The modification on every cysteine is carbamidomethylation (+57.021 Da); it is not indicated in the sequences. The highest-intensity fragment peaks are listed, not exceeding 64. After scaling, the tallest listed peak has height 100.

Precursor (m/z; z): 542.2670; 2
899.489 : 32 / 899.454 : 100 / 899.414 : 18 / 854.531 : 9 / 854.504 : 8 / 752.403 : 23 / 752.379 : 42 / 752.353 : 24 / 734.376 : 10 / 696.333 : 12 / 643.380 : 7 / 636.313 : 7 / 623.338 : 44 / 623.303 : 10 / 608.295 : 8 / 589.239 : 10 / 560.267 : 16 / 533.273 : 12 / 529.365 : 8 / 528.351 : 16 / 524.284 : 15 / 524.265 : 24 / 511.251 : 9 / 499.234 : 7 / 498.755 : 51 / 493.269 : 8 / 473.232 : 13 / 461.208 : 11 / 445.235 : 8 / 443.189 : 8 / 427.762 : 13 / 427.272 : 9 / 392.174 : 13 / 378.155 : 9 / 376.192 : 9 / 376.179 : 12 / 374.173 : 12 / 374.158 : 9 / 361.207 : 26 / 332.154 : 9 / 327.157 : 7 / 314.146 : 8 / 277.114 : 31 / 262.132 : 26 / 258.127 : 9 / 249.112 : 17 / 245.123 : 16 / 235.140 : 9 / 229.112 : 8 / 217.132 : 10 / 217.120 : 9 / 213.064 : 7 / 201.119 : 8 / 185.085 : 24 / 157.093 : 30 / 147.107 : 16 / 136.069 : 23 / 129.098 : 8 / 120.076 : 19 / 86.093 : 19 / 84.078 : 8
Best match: SPFEVYVDK
Confidence in the match: secure, 99%
Lower-ranked matches: none in contention
Molecular formula: C51H74N10O16
Precursor error: -8.3 ppm
Bond coverage: 6 of 8
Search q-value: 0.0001
From protein: Filamin-A (FLNA, P21333)
Location: 368-376
Taxon: Homo sapiens
Measured neutral mass: 1082.519 Da
Residues whose order the peaks leave open: V7-K9
Marked peaks:
ion	m/z
b(3)-H2O	314.15
y(3)	361.21
PFE internal	374.17
b(4)-H2O	443.19
b(4)	461.21
y(8)^2+	498.76
y(4)	524.27
precursor-H2O^2+	533.27
b(5)	560.27
y(5)	623.34
y(6)-H2O	734.38
y(6)	752.38
y(7)	899.45

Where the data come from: Sample source (organism): Homo sapiens. Experimental condition: strain: induced pluripotent stem cell line 606A1, passage 46; material: cell lysate. Enzyme: trypsin. Measurements were performed with TripleTOF 5600 as the instrument.